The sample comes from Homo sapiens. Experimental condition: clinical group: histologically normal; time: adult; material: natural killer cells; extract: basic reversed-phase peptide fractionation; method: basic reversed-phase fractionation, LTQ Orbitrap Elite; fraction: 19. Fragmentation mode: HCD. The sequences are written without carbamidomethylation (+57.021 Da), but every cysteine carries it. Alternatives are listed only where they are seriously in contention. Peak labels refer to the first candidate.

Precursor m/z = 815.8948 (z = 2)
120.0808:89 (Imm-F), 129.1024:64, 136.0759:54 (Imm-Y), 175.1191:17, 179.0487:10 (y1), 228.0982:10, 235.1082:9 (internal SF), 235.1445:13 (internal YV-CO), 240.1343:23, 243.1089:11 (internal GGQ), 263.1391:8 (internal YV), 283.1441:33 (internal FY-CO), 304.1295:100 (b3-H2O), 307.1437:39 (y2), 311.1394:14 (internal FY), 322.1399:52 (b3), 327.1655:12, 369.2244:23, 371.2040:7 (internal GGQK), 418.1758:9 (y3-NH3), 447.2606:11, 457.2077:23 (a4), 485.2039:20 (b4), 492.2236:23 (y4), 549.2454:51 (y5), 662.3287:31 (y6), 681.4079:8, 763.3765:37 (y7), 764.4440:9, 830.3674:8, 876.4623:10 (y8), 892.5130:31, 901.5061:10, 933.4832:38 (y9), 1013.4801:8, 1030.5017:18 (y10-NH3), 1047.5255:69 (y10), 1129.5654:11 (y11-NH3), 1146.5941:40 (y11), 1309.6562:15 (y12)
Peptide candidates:
1. SSFYVNGLTLGGQKC - confident
Modified residues: only the fixed ones
Monoisotopic mass: 1629.7821 Da
Error: -4.3 ppm
Bond coverage: 11 of 14
Order not fixed by the main ion series: S1-F3, G12-Q13